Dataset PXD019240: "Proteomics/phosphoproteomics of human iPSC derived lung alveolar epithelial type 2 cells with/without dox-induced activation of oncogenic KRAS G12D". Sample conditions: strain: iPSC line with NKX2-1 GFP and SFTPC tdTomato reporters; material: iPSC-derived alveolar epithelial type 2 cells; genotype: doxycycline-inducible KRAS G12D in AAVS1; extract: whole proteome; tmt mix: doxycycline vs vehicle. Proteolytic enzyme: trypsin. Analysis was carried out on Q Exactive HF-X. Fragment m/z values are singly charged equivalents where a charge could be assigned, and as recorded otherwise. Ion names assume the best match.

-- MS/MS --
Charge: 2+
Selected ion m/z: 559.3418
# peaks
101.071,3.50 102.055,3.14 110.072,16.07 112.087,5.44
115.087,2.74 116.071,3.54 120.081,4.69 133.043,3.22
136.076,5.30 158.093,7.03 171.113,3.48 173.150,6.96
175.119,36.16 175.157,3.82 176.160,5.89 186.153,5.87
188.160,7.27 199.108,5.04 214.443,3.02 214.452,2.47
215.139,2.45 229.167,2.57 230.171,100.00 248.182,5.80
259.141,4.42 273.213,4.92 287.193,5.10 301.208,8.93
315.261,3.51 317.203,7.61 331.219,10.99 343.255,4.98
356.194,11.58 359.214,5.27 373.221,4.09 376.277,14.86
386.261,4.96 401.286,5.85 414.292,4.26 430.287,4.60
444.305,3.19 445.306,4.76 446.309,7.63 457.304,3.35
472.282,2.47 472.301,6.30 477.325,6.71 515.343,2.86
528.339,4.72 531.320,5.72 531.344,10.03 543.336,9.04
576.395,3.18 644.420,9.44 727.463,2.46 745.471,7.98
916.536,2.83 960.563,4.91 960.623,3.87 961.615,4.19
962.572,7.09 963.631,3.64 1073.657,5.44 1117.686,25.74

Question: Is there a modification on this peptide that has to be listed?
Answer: Yes, record a TMT 6/10/11-plex tag on the N-terminus.

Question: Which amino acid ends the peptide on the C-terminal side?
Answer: R, arginine.

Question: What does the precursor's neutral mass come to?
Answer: 1116.669 Da, the result of (m/z minus 1.00728) times 2.

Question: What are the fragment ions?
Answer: 112.087: Imm-R-NH3, 158.093: y1-NH3, 175.119: y1, 230.171: intact tag, 259.141: y2-NH3, 317.203: b1, 356.194: y3-NH3, 373.221: y3, 430.287: b2, 644.420: b4, 727.463: b5-H2O, 745.471: b5, 1117.686: parent

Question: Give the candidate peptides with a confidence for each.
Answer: [+229.1629]-SLTLTPTR [0.98]

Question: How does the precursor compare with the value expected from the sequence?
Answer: The calculated value is m/z 559.3426, and the resulting error is -1.4 ppm.

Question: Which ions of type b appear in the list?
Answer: b1, b2, b4 and b5.

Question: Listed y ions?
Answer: y1 and y3.